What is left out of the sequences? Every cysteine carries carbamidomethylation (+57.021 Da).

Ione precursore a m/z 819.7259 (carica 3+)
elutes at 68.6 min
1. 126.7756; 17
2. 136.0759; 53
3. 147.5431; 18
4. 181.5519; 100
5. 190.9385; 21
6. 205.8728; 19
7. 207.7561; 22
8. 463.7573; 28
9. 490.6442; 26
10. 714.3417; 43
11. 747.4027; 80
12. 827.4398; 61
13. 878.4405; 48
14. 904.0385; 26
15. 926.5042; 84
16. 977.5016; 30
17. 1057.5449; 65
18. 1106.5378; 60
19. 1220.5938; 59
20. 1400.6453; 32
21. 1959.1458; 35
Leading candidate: RDLAEEIVMYMNNMSSPLTSR
Match confidence: 0.90
Lower-ranked matches: none found
Modified residues: none
Formula: C102H169N29O35S3
Monoisotopic mass: 2456.1498 Da
Precursor mass error: +2.5 ppm
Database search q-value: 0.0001
From protein: C-myc promoter-binding protein (DENND4A, Q7Z401)
Precursor neutral mass: 2456.156 Da
Residues the ladder does not order: R1-E6, S15-R21
Fragment matches:
- b(8), 926.5042
- y(7), 747.4027
- b(9), 1057.5449
- b(7), 827.4398
- y(10), 1106.5378
- b(10), 1220.5938
- Y immonium, 136.0759
- y(8), 878.4405
- b(6), 714.3417
- y(12), 1400.6453
- b(8)++, 463.7573

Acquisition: Material from Homo sapiens was analysed. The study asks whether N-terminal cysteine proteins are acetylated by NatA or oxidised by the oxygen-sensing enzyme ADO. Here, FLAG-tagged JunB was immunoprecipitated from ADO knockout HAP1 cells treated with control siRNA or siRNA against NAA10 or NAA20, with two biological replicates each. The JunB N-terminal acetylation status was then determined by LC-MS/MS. The protein sample was treated with trypsin for digestion. The measurements used Orbitrap Eclipse as the mass spectrometer and HCD for fragmentation.